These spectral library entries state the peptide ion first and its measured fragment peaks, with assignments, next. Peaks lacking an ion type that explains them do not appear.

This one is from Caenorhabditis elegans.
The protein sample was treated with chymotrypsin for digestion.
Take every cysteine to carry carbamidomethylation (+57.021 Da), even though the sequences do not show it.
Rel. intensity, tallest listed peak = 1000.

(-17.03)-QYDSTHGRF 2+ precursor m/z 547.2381
110.0713|170 = H immonium,
120.0804|39 = F immonium,
136.0757|135 = Y immonium,
166.0863|27 = y1+,
175.0713|68 = internal-DS-CO,
195.0875|31 = internal-HG,
203.0662|33 = internal-DS,
211.1187|18 = internal-TH-CO,
214.1300|29 = internal-GR,
239.1142|29 = internal-TH,
247.1078|575 = a2+,
275.1028|263 = b2+,
279.0979|27 = internal-YD,
305.1609|16 = y2-NH3+,
322.1876|55 = y2+,
351.1889|37 = internal-HGR,
362.1355|19 = a3+,
379.2091|656 = y3+,
390.1300|204 = b3+,
449.1668|23 = a4+,
459.1515|57 = b4-H2O+,
477.1620|47 = b4+,
499.2417|64 = y4-NH3+,
516.2682|1000 = y4+,
560.1992|36 = b5-H2O+,
599.3050|52 = y5-H2O+,
617.3159|370 = y5+,
686.3365|47 = y6-H2O+,
687.2735|42 = a6+,
697.2585|26 = b6-H2O+,
704.3483|328 = y6+,
715.2680|28 = b6+,
801.3644|50 = y7-H2O+,
819.3749|233 = y7+,
910.3813|30 = b8-H2O+,
928.3922|95 = b8+
Assignment confidence: almost certain

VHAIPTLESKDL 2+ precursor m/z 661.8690
171.1128|27 = internal-PT-CO,
181.0972|47 = internal-PT-H2O,
199.1077|87 = internal-PT,
209.1032|105 = internal-HA,
209.1397|89 = a2+,
216.1344|151 = internal-SK,
237.1346|658 = b2+,
243.1344|23 = internal-LE,
290.1606|25 = b3-H2O+,
294.1817|54 = internal-IPT-H2O,
308.1719|1000 = b3+,
312.1922|70 = internal-IPT,
322.1876|84 = internal-HAI,
330.1663|26 = internal-LES,
375.2241|65 = y3+,
393.2610|93 = a4+,
421.2563|164 = b4+,
431.2151|24 = internal-TLES,
441.2349|192 = internal-PTLE,
462.2560|111 = y4+,
528.2673|76 = internal-PTLES,
573.2879|52 = y5-H2O+,
591.2977|41 = y5+,
601.3447|28 = b6-H2O+,
612.3363|28 = y11++,
619.3572|32 = b6+,
656.3619|120 = internal-PTLESK,
704.3818|24 = y6+,
861.4805|26 = b8+,
884.4733|95 = y8-H2O+,
902.4829|355 = y8+,
1015.5670|49 = y9+,
1086.6058|94 = y10+
Assignment confidence: almost certain